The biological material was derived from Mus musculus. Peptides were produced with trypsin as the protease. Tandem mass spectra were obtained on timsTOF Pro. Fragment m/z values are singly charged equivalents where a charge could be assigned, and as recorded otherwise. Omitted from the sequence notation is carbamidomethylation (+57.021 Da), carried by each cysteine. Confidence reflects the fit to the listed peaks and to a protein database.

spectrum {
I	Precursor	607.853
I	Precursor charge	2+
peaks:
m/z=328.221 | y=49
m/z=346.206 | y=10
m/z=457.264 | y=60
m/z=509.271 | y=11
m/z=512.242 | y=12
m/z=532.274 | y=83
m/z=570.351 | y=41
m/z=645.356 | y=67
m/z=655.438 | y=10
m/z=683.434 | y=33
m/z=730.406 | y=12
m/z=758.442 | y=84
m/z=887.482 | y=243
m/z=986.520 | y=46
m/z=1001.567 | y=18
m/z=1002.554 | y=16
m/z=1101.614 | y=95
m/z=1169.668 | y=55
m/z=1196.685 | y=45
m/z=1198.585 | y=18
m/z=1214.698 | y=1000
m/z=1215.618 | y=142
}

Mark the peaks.
346.21 y4; 532.27 y6 +GE; 645.36 y7 +I; 758.44 y8 +L; 887.48 y9 +E; 1101.61 y10 +K[hydroxyisobutyryl]; 328.22 b2 +LK[hydroxyisobutyryl]; 457.26 b3 +E; 570.35 b4 +L; 683.43 b5 +I; 655.44 a5; 1214.70 prec

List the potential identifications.
LK[hydroxyisobutyryl]ELIGEAAGK (prob. 0.90)

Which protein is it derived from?
Argininosuccinate lyase (Asl, Q91YI0), residues 96 to 106.

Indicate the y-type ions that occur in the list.
y4, y6, y7, y8, y9 and y10.

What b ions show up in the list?
b2, b3, b4 and b5.

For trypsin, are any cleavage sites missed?
No site was missed.